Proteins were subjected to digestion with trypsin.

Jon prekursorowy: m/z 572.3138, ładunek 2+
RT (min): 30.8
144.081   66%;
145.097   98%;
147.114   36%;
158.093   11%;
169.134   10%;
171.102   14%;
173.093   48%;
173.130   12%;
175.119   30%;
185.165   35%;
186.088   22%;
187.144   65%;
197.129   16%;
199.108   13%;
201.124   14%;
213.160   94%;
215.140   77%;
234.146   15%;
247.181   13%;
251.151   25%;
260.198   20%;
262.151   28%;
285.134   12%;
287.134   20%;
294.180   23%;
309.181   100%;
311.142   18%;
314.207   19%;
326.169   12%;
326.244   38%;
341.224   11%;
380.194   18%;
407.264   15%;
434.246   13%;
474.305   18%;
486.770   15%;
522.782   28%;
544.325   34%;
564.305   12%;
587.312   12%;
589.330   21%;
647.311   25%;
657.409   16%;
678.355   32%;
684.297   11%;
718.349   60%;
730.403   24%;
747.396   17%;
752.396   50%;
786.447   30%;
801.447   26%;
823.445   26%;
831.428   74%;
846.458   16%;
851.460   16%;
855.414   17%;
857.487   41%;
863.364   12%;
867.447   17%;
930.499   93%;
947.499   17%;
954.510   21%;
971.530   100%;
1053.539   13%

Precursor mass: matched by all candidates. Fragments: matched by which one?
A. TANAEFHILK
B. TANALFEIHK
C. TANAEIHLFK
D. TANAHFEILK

Choose C, TANAEIHLFK. In terms of matched b and y ions, the counts are 8 for A, 6 for B, 10 for C and 7 for D.

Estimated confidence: 99%
Ions assigned: y8 971.530; a2 145.097; b2 173.093; y7 857.487; y1 147.114; y4 544.325; y6 786.447; y2 294.180; y8-NH3 954.510; b3 287.134; int(EIH) 380.194; y5 657.409; y3 407.264